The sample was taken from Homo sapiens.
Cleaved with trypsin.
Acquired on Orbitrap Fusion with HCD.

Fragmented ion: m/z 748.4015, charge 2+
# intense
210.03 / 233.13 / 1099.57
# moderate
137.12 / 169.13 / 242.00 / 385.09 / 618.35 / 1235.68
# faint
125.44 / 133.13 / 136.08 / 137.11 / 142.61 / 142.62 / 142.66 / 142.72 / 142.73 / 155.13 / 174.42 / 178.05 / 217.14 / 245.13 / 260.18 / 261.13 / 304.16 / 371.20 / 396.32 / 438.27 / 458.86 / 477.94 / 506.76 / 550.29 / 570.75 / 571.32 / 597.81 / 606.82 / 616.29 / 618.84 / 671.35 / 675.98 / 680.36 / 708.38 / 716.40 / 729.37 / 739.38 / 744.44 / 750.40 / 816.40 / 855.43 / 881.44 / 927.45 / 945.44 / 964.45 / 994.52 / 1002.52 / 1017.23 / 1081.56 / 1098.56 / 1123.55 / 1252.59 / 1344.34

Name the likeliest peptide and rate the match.
M[+15.9949]IK[+8.0142]PFFHSLSEK[+8.0142]
Certainty: 0.99
Competing matches: none

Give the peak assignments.
137.12  y1-H2O
155.13  y1
233.13  a2
245.13  int PF
261.13  b2
371.20  y3
506.76  b8^2
550.29  y9^2
571.32  y5
597.81  b10-H2O^2
606.82  b10^2
616.29  int PFFHS
618.35  y10^2
671.35  b11^2
708.38  y6
716.40  prec-CH4SO^2
729.37  int PFFHSL
855.43  y7
994.52  b8-H2O
1002.52  y8
1081.56  y9-H2O
1099.57  y9
1235.68  y10

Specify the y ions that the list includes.
y1, y3, y5, y6, y7, y8, y9 and y10.

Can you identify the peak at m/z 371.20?
What appears at m/z 371.20 is y3, namely the last 3 residues (SEK), charge 1+.

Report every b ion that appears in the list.
b2, b8, b10 and b11.

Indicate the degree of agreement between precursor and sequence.
Error +0.6 ppm vs. calculated m/z 748.4011.